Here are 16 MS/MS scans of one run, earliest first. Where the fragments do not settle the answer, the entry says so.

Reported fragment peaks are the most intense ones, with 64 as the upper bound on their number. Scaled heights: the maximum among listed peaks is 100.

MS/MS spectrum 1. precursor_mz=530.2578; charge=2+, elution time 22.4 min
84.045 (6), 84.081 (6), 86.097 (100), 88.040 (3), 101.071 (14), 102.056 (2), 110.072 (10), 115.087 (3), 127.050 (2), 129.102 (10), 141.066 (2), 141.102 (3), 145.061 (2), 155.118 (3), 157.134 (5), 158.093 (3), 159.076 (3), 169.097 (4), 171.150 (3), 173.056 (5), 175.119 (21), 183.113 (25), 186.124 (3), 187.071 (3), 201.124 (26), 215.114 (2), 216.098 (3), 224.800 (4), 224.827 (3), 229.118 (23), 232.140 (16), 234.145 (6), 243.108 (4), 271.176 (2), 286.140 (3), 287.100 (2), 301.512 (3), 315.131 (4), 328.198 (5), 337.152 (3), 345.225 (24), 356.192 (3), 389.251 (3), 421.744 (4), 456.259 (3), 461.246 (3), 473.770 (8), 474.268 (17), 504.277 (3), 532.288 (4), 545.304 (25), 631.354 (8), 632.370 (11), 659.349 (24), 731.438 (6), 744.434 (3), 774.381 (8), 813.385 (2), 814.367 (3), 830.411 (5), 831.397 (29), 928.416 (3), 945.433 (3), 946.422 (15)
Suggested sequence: LDGN(+0.98)NAELGR - 98%
Modified residues: deamidation on N4 | Cleavages seen: 9 of 9 | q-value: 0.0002 | Source protein: Succinate--CoA ligase [ADP-forming] subunit beta (sucC, A0ABY6IA98) | Position in protein: 352-361
Peak identities:
imm(L/I): 86.097
y8: 831.397
a2: 201.124
y5: 545.304
y3: 345.225
y6: 659.349
b2: 229.118
y1: 175.119
y4: 474.268
y2: 232.140
y9: 946.422
y7: 774.381
imm(E-H2O): 84.045
y3-NH3: 328.198
internal-DG: 173.056
internal-NAE: 315.131
y1-NH3: 158.093
y9-H2O: 928.416
b3: 286.140
y4-H2O: 456.259
y8-NH3: 814.367
imm(D): 88.040
y2-NH3: 215.114
internal-DG-CO: 145.061
y8-H2O: 813.385
imm(E): 102.056
internal-GN(+0.98)N: 287.100

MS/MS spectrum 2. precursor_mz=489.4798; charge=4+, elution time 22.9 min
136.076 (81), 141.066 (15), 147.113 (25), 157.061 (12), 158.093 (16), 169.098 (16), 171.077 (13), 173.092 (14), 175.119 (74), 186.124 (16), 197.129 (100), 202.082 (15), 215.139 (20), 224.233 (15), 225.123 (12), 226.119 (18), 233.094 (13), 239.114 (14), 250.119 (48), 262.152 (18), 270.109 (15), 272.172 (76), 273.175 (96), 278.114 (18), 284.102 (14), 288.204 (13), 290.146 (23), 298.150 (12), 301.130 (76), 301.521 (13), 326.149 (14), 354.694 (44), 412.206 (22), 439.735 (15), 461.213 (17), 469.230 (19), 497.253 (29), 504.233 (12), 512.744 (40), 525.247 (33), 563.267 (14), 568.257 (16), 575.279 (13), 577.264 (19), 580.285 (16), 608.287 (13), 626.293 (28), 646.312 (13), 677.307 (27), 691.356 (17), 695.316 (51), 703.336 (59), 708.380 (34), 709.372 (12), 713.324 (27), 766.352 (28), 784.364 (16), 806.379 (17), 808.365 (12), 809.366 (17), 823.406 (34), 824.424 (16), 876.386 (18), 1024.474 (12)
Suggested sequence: ELYHTSAESNN(+0.98)GRFSNK - 90%
Modified residues: deamidation on N11 | Cleavages seen: 6 of 16 | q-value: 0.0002
Peak identities:
imm(Y): 136.076
y6^2: 354.694
y9^2: 512.744
y7: 823.406
y6: 708.380
b4-H2O: 525.247
b5-H2O: 626.293
y14-H2O^2: 766.352
b6-H2O: 713.324
y1: 147.113
y7^2: 412.206
a2: 215.139
y8^2: 469.230
y10^2: 577.264
y6-NH3: 691.356
y7-NH3: 806.379
b7-H2O: 784.364
y10-H2O^2: 568.257
internal-HTS: 326.149
y9-NH3^2: 504.233
y9: 1024.474
b2-H2O: 225.123

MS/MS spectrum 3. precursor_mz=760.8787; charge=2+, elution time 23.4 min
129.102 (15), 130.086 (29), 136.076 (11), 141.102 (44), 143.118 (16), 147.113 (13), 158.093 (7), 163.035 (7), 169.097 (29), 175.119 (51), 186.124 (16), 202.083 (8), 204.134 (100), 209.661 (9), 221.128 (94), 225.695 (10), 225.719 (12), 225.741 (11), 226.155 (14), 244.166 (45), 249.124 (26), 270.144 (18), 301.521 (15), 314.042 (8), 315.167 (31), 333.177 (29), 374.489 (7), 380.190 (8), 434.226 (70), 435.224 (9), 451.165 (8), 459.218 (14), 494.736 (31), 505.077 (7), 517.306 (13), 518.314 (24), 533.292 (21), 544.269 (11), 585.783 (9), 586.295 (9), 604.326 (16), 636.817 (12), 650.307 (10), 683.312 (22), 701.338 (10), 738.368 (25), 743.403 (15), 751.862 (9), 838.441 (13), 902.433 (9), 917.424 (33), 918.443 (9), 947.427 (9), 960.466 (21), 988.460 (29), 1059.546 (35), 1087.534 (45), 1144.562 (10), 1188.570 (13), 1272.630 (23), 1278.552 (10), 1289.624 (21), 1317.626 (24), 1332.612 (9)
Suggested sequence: TFYDRPHAVTEK(+57.02) - 40%; alternatively TFYDRPHAVTE(+57.02)K - 35%; alternatively other - 25%
Positional isomers that this scan does not fully resolve.
Peak identities (best match):
y1: 204.134
a2: 221.128
y3: 434.226
b9: 1087.534
b7: 917.424
y2-H2O: 315.167
b8^2: 494.736
b8: 988.460
y2: 333.177
b2: 249.124
b11: 1317.626
y10: 1272.630
b5: 683.312
a8: 960.466
y4: 533.292
a11: 1289.624
y1-H2O: 186.124
y5: 604.326
b7^2: 459.218
b10: 1188.570
y7: 838.441
y10^2: 636.817
imm(Y): 136.076
b9^2: 544.269
b11-H2O^2: 650.307
b10-H2O^2: 585.783
prec-H2O^2: 751.862

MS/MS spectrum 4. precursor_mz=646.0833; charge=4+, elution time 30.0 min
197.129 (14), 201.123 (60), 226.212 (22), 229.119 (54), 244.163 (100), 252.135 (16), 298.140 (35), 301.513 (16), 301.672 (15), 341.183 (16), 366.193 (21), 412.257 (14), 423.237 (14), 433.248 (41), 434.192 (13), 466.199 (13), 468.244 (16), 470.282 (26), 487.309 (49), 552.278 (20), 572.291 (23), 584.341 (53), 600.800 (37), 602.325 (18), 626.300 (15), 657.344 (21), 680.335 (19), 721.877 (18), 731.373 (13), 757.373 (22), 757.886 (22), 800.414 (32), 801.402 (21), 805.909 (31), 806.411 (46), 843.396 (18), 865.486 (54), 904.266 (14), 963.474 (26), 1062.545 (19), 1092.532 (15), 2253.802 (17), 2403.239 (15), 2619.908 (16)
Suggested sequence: LTAHEQYKPAEIGPTVDEN(+0.98)GVRR - 99%
Modified residues: deamidation on N19 | Cleavages seen: 11 of 22 | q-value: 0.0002
Peak identities:
internal-TV: 201.123
y4: 487.309
y15^2 13C: 806.411
y11^2: 600.800
internal-PAE: 298.140
y15^2: 805.909
y4-NH3: 470.282
y10^2: 572.291
y6^2: 366.193
y12^2: 657.344
b5: 552.278
b6: 680.335
b7: 843.396
internal-PAEIG: 468.244
y5^2: 301.672
b11-NH3^2: 626.300
b4: 423.237
b2-H2O: 197.129
y6: 731.373

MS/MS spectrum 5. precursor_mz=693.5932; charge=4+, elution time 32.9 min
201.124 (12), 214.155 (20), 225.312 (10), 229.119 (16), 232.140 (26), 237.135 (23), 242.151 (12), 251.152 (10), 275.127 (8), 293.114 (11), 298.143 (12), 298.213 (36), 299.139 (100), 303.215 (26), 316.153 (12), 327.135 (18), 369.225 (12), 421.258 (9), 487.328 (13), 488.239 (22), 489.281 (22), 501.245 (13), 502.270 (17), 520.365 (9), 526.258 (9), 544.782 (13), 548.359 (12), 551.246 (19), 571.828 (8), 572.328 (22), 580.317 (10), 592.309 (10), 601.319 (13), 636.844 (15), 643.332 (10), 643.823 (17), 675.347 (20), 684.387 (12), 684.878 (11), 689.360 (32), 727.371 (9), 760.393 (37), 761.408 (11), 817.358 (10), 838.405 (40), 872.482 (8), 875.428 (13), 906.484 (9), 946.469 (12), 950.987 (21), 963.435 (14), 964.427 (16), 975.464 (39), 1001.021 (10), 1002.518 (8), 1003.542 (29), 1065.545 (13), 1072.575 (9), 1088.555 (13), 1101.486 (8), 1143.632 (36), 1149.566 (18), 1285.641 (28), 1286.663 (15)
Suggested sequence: YYESVEVVELHHPNKADAPSGTATR isolated at M+1 - 90%
Modified residues: none | Cleavages seen: 8 of 24 | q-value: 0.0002 | Source protein: 4-hydroxy-tetrahydrodipicolinate reductase (dapB, A0ABY6ICP3) | Position in protein: 125-149
Peak identities:
a2: 299.139
y8: 760.393
y7: 689.360
y13: 1285.641
y5-NH3: 488.239
y18^2: 950.987
b2: 327.135
y22-NH3^2: 1149.566
y9: 875.428
internal-ESV: 316.153
internal-ESV-H2O: 298.143
y10: 946.469
y6: 592.309
y13^2: 643.332

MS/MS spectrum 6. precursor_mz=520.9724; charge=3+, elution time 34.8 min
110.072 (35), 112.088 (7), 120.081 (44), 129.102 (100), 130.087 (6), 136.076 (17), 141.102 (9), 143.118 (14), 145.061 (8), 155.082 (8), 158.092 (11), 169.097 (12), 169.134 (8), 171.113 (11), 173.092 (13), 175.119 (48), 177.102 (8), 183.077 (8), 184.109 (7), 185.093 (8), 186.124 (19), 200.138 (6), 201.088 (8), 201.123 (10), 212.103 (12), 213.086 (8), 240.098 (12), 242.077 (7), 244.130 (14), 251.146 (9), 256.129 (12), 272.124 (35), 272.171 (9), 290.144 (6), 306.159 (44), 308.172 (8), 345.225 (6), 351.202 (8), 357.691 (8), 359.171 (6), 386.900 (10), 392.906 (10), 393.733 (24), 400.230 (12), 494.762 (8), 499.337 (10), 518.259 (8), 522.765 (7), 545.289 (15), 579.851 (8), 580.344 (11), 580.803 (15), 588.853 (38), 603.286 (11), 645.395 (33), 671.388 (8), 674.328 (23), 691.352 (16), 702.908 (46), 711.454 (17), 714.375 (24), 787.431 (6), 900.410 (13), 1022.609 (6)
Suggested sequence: (+57.02)-VDIHTARPGIVIGR - 35%; alternatively other - 65%
Peak identities:
a1: 129.102
y1: 175.119
y13^2: 702.908
y11^2: 588.853
imm(H): 110.072
b2: 272.124
y12^2: 645.395
y7: 711.454
internal-GI-CO: 143.118
a2: 244.130
internal-TA: 173.092
y11-NH3^2: 580.344
y1-NH3: 158.092
internal-GI: 171.113
y11^3: 392.906
y11-H2O^2: 579.851
internal-PG: 155.082
imm(R-NH3): 112.088
y10-NH3: 1022.609
y3: 345.225

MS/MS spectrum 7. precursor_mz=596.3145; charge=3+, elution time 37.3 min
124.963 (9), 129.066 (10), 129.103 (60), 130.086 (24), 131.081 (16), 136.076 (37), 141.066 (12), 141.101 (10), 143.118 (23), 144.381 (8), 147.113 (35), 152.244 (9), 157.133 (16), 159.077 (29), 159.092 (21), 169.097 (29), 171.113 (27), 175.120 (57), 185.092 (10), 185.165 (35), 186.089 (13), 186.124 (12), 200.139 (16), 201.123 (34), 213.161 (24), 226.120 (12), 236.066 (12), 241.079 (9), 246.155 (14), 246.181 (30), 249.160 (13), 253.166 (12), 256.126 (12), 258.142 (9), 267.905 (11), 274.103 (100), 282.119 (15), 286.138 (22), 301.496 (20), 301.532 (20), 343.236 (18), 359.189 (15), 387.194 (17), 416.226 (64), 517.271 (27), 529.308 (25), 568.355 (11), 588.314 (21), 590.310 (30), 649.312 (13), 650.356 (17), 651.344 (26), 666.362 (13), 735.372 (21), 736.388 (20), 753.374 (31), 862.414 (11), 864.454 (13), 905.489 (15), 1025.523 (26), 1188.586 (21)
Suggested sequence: TGDIVLYSK(+57.02)YGGTEVK - 75%; alternatively other - 25%
Peak identities:
b3: 274.103
y1-H2O: 129.103
imm(Y): 136.076
y1: 147.113
y7: 753.374
y6: 590.310
y2: 246.181
b2: 159.077
y11^2: 651.344
y9: 1025.523
y1-NH3: 130.086
internal-GDI: 286.138
y10: 1188.586
y7-H2O: 735.372
a2: 131.081
b2-H2O: 141.066
y5-H2O^2: 258.142

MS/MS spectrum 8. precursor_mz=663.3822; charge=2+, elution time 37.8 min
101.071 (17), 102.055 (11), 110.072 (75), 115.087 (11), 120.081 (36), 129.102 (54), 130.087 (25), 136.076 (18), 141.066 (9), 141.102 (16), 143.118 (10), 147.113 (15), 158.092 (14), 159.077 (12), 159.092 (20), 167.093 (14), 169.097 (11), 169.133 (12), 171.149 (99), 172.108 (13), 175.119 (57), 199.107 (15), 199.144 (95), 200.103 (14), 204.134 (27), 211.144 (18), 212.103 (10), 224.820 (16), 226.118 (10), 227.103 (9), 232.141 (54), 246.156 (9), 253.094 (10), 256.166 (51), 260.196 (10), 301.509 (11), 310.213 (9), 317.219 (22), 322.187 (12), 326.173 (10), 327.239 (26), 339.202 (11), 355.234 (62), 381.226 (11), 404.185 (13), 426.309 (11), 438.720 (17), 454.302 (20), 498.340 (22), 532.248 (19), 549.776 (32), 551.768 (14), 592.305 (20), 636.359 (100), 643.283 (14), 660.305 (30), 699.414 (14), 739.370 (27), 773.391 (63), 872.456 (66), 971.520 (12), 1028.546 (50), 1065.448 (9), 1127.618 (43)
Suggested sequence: VVVGVVIQQGN(+0.98)GR - 98%
Modified residues: deamidation on N11 | Cleavages seen: 10 of 12 | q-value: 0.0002
Peak identities:
a2: 171.149
b2: 199.144
y8: 872.456
y7: 773.391
b4: 355.234
y1: 175.119
y2: 232.141
internal-VVG: 256.166
y10: 1028.546
y11: 1127.618
y6: 660.305
a4: 327.239
b5: 454.302
y5: 532.248
imm(Q): 101.071
y6-NH3: 643.283
y1-NH3: 158.092
y4: 404.185
y9: 971.520
a5: 426.309

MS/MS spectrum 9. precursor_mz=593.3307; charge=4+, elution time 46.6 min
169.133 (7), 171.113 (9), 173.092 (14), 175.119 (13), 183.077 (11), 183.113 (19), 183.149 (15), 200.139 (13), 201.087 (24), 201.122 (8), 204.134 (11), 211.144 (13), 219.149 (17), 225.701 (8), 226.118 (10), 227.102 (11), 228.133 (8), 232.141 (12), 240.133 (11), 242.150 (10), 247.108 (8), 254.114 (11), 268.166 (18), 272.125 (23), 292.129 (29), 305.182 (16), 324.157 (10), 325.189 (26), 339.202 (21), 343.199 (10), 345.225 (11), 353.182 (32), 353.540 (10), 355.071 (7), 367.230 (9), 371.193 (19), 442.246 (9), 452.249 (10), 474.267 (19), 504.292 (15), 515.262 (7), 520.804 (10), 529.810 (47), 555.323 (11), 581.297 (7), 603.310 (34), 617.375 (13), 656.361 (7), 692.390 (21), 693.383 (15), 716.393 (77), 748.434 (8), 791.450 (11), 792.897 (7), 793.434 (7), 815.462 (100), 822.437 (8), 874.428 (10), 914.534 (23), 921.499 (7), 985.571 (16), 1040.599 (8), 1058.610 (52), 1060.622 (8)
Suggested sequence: SGFVEKPEPLQVPGLVHLHTGK isolated at M+1 - 90%
Modified residues: none | Cleavages seen: 9 of 21 | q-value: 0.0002 | Source protein: Phosphoribosylaminoimidazole-succinocarboxamide synthase (purC, A0ABY6I7Y2) | Position in protein: 2-23
Peak identities:
y10: 1058.610
y10^2: 529.810
b3: 292.129
internal-QVP: 325.189
y6: 692.390
internal-PLQ: 339.202
internal-PGL: 268.166
y3: 305.182
internal-PGLVH: 504.292
internal-PGLVHL: 617.375
y5: 555.323
y7: 791.450
y2: 204.134
internal-KPEP: 452.249
y10^3: 353.540
internal-PEP: 324.157
b8: 874.428
y10-H2O^2: 520.804
internal-VPGL: 367.230
y4: 442.246
y14^2: 748.434
y10-H2O: 1040.599

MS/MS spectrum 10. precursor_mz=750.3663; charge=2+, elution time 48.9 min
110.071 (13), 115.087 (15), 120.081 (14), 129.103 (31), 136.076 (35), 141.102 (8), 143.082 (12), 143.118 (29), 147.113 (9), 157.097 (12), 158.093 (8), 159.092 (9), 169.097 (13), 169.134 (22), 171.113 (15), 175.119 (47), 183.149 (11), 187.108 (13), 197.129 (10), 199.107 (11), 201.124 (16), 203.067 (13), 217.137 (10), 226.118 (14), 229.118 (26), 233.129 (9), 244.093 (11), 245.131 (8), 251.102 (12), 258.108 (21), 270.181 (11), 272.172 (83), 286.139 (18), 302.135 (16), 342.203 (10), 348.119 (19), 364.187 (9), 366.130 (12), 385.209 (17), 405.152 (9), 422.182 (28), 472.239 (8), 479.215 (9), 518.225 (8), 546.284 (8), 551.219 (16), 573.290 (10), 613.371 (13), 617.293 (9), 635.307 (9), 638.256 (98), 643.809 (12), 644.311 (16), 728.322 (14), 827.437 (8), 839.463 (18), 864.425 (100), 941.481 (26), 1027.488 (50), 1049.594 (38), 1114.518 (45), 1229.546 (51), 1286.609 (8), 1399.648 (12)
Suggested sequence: VGIDSYLLSESC(+57.02)R isolated at M+1 - 99%
Modified residues: carbamidomethylation on C12 | Cleavages seen: 10 of 12 | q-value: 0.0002
Peak identities:
y7: 864.425
y5: 638.256
y10: 1229.546
y8: 1027.488
y1: 175.119
y9: 1114.518
imm(Y): 136.076
a2: 129.103
internal-GI-CO: 143.118
y3: 422.182
internal-ID: 229.118
internal-DSY-H2O: 348.119
internal-GID: 286.139
b4: 385.209
y4: 551.219
internal-LS: 201.124
internal-GI: 171.113
internal-DS: 203.067
b2: 157.097
internal-DSY: 366.130
internal-SY: 251.102
y12: 1399.648
b3: 270.181
internal-SYL: 364.187
internal-IDSY: 479.215
b6: 635.307
b6-H2O: 617.293
y3-NH3: 405.152
b5: 472.239
y1-NH3: 158.093

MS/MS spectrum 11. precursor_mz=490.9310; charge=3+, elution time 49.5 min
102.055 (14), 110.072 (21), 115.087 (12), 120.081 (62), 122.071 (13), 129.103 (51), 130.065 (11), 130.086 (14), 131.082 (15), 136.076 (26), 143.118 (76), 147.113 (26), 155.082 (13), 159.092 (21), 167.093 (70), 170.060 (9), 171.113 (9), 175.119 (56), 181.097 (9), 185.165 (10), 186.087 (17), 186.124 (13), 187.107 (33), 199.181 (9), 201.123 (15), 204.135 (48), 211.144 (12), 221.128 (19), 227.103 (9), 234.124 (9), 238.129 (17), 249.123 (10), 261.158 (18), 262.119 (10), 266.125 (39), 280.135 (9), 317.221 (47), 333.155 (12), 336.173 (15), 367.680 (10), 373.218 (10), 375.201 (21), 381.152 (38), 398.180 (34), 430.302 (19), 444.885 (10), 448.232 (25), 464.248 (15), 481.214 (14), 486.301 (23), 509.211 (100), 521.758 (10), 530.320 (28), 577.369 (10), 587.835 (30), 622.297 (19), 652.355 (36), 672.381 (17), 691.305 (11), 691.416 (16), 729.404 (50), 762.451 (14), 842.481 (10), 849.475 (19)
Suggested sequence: (+57.02)-HADQLSANFLLGK - 45%; alternatively H(+57.02)ADQLSANFLLGK - 30%; alternatively other - 25%
Positional isomers that this scan does not fully resolve.
Peak identities (best match):
b4: 509.211
internal-LG-CO: 143.118
a1: 167.093
imm(F): 120.081
y1-H2O: 129.103
y2: 204.135
y3: 317.221
b2: 266.125
b3: 381.152
y2-NH3: 187.107
y1: 147.113
internal-NFL: 375.201
imm(H): 110.072
b5: 622.297
y4: 430.302
y8: 849.475
internal-FL: 261.158
a2: 238.129
internal-AN: 186.087
y6: 691.416
internal-LS: 201.123
y7: 762.451
y1-NH3: 130.086
a4: 481.214
y2-H2O: 186.124
internal-ANF: 333.155
y7-NH3^2: 373.218
y5: 577.369
internal-NF: 262.119
internal-LG: 171.113
internal-NF-CO: 234.124

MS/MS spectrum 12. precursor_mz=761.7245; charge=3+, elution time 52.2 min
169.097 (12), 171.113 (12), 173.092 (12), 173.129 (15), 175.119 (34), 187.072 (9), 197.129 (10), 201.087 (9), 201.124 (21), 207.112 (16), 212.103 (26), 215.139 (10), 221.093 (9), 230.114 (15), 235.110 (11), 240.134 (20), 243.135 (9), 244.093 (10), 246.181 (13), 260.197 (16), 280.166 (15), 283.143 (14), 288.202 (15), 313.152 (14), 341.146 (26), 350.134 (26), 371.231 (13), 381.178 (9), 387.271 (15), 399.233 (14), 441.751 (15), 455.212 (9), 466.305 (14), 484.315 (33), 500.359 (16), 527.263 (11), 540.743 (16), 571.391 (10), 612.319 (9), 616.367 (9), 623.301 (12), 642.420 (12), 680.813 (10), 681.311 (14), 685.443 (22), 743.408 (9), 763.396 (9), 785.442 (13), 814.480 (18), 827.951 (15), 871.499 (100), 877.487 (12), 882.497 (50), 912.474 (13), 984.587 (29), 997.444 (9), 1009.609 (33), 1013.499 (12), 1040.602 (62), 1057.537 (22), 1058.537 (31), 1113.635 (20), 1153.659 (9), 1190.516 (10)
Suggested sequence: APHSPFDSSATAELGENALVIR isolated at M+1 - 90%
Modified residues: none | Cleavages seen: 12 of 21
Peak identities:
y8: 871.499
y1: 175.119
y9: 984.587
internal-FDS: 350.134
y20^2: 1057.537
y6: 685.443
y10: 1113.635
y7: 814.480
b11-H2O^2: 540.743
y4: 500.359
y2: 288.202
y3: 387.271
y7-NH3^2: 399.233
b2: 169.097
y5: 571.391
b10: 997.444

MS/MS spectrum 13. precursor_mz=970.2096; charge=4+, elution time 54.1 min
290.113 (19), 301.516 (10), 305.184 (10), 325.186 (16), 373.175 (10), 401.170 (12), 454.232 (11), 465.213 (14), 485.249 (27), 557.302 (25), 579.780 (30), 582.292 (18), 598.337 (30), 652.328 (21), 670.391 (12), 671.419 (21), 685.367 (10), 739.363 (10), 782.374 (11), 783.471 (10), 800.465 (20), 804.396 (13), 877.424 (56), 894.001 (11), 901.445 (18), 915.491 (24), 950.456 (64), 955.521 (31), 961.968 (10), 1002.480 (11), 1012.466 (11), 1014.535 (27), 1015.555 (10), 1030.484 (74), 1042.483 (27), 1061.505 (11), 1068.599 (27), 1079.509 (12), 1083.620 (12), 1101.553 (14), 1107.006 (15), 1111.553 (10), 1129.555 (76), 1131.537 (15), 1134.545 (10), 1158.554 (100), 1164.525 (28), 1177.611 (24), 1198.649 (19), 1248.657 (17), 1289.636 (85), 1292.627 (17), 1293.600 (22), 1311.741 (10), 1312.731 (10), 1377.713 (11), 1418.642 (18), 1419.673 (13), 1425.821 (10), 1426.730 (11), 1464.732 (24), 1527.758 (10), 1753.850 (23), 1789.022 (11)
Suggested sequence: TFVHISTDEVYGSIDEGSWPETHPLEPNSPYSSAK isolated at M+1 - 99%
Modified residues: none | Cleavages seen: 18 of 34 | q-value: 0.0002 | Source protein: dTDP-glucose 4,6-dehydratase (rfbB, A0ABY6I541) | Position in protein: 121-155
Peak identities:
y12: 1289.636
b10: 1129.555
b9: 1030.484
y9: 950.456
y16^2: 877.424
b5: 598.337
y21^2: 1164.525
b4: 485.249
y19^2: 1042.483
y16: 1753.850
y6: 652.328
b8: 901.445
b13-H2O: 1418.642
b11: 1292.627
y31^3: 1131.537
y20^2: 1107.006
internal-PETH: 465.213
a10: 1101.553
y10: 1079.509
b9-H2O: 1012.466
internal-LEPN: 454.232
y10-H2O: 1061.505
y17-NH3^2: 961.968
internal-GSID: 373.175
b10-H2O: 1111.553
b6: 685.367
y14: 1527.758
y3: 305.184
y7: 739.363

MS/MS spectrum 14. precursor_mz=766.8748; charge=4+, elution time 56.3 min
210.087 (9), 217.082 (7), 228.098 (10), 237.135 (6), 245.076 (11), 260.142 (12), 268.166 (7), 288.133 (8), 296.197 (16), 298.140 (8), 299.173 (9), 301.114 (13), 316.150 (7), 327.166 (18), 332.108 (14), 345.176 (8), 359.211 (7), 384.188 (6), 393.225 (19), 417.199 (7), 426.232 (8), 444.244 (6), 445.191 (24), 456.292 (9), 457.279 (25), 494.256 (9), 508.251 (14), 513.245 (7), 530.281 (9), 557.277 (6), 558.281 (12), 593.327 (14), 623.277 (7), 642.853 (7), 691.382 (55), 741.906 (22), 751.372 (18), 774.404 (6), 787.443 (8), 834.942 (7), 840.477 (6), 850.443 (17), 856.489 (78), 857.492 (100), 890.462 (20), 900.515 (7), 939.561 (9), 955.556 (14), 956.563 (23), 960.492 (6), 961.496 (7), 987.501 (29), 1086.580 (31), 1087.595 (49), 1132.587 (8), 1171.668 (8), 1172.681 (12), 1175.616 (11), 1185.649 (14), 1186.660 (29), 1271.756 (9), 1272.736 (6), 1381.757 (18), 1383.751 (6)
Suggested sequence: LSDEIN(+0.98)GQYGTDTWTPVVVHVKDDFAR isolated at M+1 - 85%; alternatively LSDEINGQ(+0.98)YGTDTWTPVVVHVKDDFAR isolated at M+1 - 5%
Modified residues: deamidation on N6 | Cleavages seen: 15 of 26
Peak identities (best match):
y12^2: 691.382
y9: 1086.580
y10 13C: 1186.660
y8: 987.501
b4: 445.191
y13^2: 741.906
y3: 393.225
y6: 751.372
y12: 1381.757
y7: 850.443
internal-PVV: 296.197
y4: 508.251
y10^2: 593.327
y10: 1185.649
internal-SDE: 332.108
internal-N(+0.98)GQ: 301.114
b5: 558.281
a5: 530.281
y8^2: 494.256
b3-H2O: 298.140
b3: 316.150
y5: 623.277
y14^2: 834.942
a4: 417.199
y11^2: 642.853

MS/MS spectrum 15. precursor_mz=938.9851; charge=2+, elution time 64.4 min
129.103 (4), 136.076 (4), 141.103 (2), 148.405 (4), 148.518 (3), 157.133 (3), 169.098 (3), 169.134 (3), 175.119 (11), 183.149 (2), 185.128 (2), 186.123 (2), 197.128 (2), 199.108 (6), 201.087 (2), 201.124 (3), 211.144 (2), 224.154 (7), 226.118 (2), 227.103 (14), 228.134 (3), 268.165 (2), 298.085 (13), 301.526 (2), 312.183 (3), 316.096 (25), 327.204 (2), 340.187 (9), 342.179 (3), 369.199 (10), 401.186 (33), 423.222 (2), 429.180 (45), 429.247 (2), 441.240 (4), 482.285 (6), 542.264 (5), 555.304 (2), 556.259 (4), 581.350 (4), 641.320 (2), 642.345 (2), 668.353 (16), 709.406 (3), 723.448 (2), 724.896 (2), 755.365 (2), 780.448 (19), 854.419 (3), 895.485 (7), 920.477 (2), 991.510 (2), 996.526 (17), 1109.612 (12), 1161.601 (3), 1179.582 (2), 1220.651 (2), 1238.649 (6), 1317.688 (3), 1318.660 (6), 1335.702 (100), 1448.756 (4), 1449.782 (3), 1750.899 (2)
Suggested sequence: C(+39.99)TALLPELTDAQVIGHR - 70%; alternatively other - 30%
Peak identities:
y12: 1335.702
b4: 429.180
a4: 401.186
b3: 316.096
y7: 780.448
y9: 996.526
y12^2: 668.353
internal-PE: 227.103
b3-H2O: 298.085
y10: 1109.612
y1: 175.119
y3: 369.199
internal-LPE: 340.187
y8: 895.485
internal-PE-CO: 199.108
y11: 1238.649
y4: 482.285
b5: 542.264
internal-PELTD: 556.259
y5: 581.350
y6: 709.406
y12-H2O: 1317.688
internal-AL-CO: 157.133
internal-QV: 228.134
y13^2: 724.896
y10^2: 555.304
y11-H2O: 1220.651
internal-LP: 211.144
internal-LP-CO: 183.149
internal-AL: 185.128

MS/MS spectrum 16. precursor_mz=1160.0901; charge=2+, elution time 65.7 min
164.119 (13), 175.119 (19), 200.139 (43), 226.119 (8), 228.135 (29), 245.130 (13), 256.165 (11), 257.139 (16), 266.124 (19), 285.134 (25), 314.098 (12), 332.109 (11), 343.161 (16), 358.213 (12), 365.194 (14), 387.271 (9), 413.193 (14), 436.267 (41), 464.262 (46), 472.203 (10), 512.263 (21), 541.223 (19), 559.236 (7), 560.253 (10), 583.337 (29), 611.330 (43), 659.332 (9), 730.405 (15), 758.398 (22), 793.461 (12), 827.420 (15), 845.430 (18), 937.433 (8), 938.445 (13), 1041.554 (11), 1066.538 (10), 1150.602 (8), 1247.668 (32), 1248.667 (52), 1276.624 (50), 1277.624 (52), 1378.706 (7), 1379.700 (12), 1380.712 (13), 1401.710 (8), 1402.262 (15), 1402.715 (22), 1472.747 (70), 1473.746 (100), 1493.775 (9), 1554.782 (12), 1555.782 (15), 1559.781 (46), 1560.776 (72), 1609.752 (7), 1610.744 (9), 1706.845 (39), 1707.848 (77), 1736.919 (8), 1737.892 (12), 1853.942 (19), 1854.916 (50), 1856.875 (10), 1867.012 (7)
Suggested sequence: VVGAHFFSPVPMMQLC(+57.02)ELVR isolated at M+2 - 90%
Modified residues: carbamidomethylation on C16 | Cleavages seen: 8 of 19 | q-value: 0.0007 | Source protein: 3-hydroxyacyl-CoA dehydrogenase family protein (OGH68_25120, A0ABY6IE16) | Position in protein: 135-154
Peak identities:
y12 13C: 1473.746
y14 13C: 1707.848
y13 13C: 1560.776
y12: 1472.747
y10 13C: 1277.624
y10: 1276.624
b5: 464.262
y13: 1559.781
b6: 611.330
a5: 436.267
y14: 1706.845
internal-VGA: 228.135
a6: 583.337
b7: 758.398
internal-GAH: 266.124
y1: 175.119
b8: 845.430
a7: 730.405
b8-H2O: 827.420
internal-GAHF: 413.193
internal-VGAH: 365.194
b10: 1041.554
b3: 256.165
y3: 387.271

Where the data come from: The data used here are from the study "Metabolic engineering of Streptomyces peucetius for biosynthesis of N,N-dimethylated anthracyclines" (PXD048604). The sample is from Streptomyces peucetius subsp. caesius. The proteins had been digested by trypsin. Note that the data were acquired on Q Exactive HF with HCD fragmentation.